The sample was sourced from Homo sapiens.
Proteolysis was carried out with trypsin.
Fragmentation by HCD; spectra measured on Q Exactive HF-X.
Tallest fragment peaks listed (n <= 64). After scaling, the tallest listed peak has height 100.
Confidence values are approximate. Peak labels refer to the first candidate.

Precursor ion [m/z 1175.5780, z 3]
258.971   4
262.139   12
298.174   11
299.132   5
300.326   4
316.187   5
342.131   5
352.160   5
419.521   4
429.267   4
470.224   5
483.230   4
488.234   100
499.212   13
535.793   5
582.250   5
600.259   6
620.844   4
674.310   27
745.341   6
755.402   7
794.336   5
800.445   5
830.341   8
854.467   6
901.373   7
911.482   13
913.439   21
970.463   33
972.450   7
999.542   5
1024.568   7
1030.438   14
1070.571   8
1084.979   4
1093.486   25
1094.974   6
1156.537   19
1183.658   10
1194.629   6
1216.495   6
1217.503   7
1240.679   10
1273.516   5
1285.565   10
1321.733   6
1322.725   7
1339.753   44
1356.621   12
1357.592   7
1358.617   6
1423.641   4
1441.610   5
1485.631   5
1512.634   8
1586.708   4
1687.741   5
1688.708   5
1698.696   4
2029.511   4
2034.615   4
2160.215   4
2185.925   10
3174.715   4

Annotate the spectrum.
262.139 y2+ +DK
488.234 y4+ +PE
674.310 y5+ +W
745.341 y6+ +A
913.439 y8+ +PA
970.463 y9+ +G
1156.537 y10+ +W
1285.565 y11+ +E
1356.621 y12+ +A
1485.631 y13+ +E
1586.708 y14+ +T
1687.741 y15+ +T
2185.925 y21+
1093.486 y21++
316.187 b3+ +TTL
429.267 b4+ +L
800.445 b8+
999.542 b10+ +AQ
1070.571 b11+ +A
535.793 b11++
1183.658 b12+ +L
1240.679 b13+ +G
620.844 b13++
1339.753 b14+ +V
470.224 y4-H2O+
1084.979 y21-NH3++
298.174 b3-H2O+
854.467 b9-NH3+
1321.733 b14-H2O+
1322.725 b14-NH3+
299.132 internal-PGGS
342.131 internal-PED
499.212 internal-PGGSAE

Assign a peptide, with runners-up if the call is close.
TTLLGGKEAQALGVPGGSAETTEAEWGPAAWPEDK (firm, 99%)

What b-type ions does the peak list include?
b3, b4, b8, b10, b11, b12, b13 and b14.

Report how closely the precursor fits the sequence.
The deviation from the calculated m/z of 1175.5775 is +0.4 ppm.